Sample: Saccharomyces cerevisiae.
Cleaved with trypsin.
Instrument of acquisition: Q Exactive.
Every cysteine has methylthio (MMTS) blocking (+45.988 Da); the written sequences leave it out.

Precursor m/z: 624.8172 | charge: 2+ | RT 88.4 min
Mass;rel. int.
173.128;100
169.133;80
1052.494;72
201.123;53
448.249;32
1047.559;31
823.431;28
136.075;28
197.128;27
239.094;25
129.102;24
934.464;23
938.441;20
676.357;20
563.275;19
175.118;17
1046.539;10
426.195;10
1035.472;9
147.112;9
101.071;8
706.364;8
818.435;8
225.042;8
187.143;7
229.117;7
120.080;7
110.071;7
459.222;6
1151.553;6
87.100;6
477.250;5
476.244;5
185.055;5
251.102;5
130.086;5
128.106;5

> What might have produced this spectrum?
#1 PVNDFIDTATR: 0.99

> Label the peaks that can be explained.
175.118 (y1) | 448.249 (y4) | 563.275 (y5) | 676.357 (y6) | 823.431 (y7) | 1052.494 (y9) | 1151.553 (y10) | 197.128 (b2) | 426.195 (b4) | 1035.472 (y9-NH3) | 169.133 (a2) | 201.123 (internal-ID-CO) | 229.117 (internal-ID) | 120.080 (imm(F))

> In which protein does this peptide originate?
Small ribosomal subunit protein uS3 (RPS3, P05750), residues 163 to 173.